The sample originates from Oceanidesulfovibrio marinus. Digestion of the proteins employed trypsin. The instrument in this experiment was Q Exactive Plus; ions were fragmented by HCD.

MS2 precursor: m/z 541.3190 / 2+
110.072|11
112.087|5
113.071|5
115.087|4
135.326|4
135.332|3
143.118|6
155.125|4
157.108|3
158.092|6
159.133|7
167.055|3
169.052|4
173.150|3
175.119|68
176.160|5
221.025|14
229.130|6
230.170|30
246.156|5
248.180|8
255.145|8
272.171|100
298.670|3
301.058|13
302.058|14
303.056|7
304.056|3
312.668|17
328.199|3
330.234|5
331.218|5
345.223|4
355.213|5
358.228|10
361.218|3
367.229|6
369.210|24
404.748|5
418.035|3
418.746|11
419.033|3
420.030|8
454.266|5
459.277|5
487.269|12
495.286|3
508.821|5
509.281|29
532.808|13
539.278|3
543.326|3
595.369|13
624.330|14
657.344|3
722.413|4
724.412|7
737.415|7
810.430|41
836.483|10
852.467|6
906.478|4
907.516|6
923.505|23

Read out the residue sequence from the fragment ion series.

With m/z 541.3190 and charge 2+, the precursor has a neutral mass of 1080.623 Da.

From the C-terminus, the y series, with water plus one proton (19.018) as its origin:
y1 175.119: +156.101 = R
y2 246.156: +71.037 = A
y3 345.223: +99.067 = V
y5 595.369: +250.146 = a gap, perhaps H + L/I
y6 724.412: +129.043 = E
Whole peptide (MH+) minus the last y ion: 357.22 = Q with the terminal +229.16

b-ion ladder, read starting at the N-terminus, from a single proton (1.007):
b1 358.228: +357.221 = Q with the terminal +229.16
b2 487.269: +129.041 = E
b3 624.330: +137.061 = H
b4 737.415: +113.085 = L/I
b5 836.483: +99.068 = V
b6 907.516: +71.033 = A
Last b ion to whole peptide (MH+, less water): 156.10 = R

Spectrum assigned to [TMT6plex]-QEHLVAR (calc. 1080.624 Da). The mass differences alone cannot distinguish L from I.

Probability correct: 99%
Fragment matches: y1 175.119, whole tag 230.170, b4 2+ 369.210, b3 624.330, y5 595.369, precursor-NH3 2+ 532.808, b2 487.269, immonium H 110.072, b5 2+ 418.746, b5 836.483, b1 358.228, b4 737.415, y6 724.412, y2-NH3 229.130, y1-NH3 158.092, b6 907.516, b6 2+ 454.266, immonium R-NH3 112.087, a1 330.234, a2 459.277, y2 246.156, y3 345.223, y3-NH3 328.199, y1-H2O 157.108